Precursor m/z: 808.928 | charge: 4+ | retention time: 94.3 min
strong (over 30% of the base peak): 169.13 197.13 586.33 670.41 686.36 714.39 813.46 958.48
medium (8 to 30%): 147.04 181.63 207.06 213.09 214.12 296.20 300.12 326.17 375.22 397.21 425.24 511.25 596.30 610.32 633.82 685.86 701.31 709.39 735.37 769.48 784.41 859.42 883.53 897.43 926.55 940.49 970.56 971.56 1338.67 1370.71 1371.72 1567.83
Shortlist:
- SKEVDATQVPVEANVVPVPDSTSNVPVVEVK, highly likely, 90%
Chemical formula: C141H234N36O50
Theoretical neutral mass: 3231.6875 Da
Intensity explained: 50%
Precursor neutral mass: 3231.683 Da
Peak identities:
* 296.20 = internal-VPV
* 300.12 = internal-PDS
* 326.17 = internal-PVE
* 375.22 = y3+
* 397.21 = internal-PVEA
* 425.24 = internal-VPVE
* 511.25 = internal-PVEAN
* 610.32 = internal-PVEANV
* 633.82 = b12-NH3++
* 670.41 = y6+
* 685.86 = y13++
* 686.36 = y13++ isotope
* 769.48 = y7+
* 784.41 = b15++
* 859.42 = b8+
* 883.53 = y8+
* 958.48 = b9+
* 970.56 = y9+
* 971.56 = y9+ isotope
* 1370.71 = y13+

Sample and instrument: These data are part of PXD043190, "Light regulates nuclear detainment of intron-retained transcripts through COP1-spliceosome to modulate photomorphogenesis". Biological source: Arabidopsis thaliana. Sample conditions: genotype: DCS2 overexpression (YFP tag); treatment: immunoprecipitation bait DCS2 (YFP tag). Proteolysis was carried out with trypsin. How were the spectra acquired? On Orbitrap Fusion, using HCD.